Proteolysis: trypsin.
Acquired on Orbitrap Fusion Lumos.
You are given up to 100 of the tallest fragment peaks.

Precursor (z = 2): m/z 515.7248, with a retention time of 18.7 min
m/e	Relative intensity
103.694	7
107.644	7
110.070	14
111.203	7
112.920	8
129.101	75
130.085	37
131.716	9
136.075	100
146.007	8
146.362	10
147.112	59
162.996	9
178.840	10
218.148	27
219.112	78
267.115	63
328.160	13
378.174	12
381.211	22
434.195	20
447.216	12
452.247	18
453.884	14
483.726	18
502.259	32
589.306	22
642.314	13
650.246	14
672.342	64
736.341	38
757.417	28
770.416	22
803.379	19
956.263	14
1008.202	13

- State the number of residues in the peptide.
  Length: 8 residues.

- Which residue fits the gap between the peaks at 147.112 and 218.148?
  The spacing of 71.036 matches alanine (A), whose residue mass is 71.037.

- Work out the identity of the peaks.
  y1 at 147.112, y2 at 218.148, y3 at 381.211, y4 at 452.247, y5 at 589.306, y6 at 736.341, y7 2+ at 434.195, b5 at 650.246, y1-H2O at 129.101, y1-NH3 at 130.085, y6-CH4SO at 672.342, y7-CH4SO at 803.379, a2 at 267.115, precursor-CH4SO 2+ at 483.726, H immonium at 110.070, Y immonium at 136.075

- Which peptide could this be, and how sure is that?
  YMM[Oxidation]HAYAK
Probability correct: 0.98
Alternative assignments: n/a

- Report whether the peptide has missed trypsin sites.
  None were missed.

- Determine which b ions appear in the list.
  b5.